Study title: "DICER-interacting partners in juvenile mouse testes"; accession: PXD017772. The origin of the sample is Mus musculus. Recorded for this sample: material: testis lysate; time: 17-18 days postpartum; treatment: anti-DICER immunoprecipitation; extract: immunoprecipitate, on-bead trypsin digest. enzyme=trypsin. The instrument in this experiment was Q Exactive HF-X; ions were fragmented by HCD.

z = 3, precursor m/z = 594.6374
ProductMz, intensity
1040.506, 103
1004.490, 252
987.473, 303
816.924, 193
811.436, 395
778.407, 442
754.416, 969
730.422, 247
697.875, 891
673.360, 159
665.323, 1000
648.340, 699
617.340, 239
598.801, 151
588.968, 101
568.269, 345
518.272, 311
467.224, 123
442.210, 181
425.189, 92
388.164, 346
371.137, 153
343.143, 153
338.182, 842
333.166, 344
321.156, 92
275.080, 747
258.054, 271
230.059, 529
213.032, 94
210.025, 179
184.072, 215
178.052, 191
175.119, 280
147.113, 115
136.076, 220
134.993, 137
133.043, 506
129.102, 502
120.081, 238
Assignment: C[Carbamidomethyl]NLVVRFDLPTEYR
Certainty: 0.99
Alternative assignments: none found
Mods: carbamidomethylation on C1
Theoretical neutral mass: 1780.8930 Da
Explained intensity: 75%
Bond coverage: 12 of 13
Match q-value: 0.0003
Measured neutral mass: 1780.890 Da
Peak annotations: 175.119: y1 | 338.182: y2 | 467.224: y3 | 568.269: y4 | 665.323: y5 | 333.166: y5^2 | 778.407: y6 | 1040.506: y8 | 598.801: y9^2 | 648.340: y10^2 | 697.875: y11^2 | 754.416: y12^2 | 811.436: y13^2 | 275.080: b2 | 388.164: b3 | 1004.490: b8 | 321.156: y2-NH3 | 258.054: b2-NH3 | 371.137: b3-NH3 | 987.473: b8-NH3 | 133.043: a1 | 518.272: internal VRFD | 120.081: F immonium | 136.076: Y immonium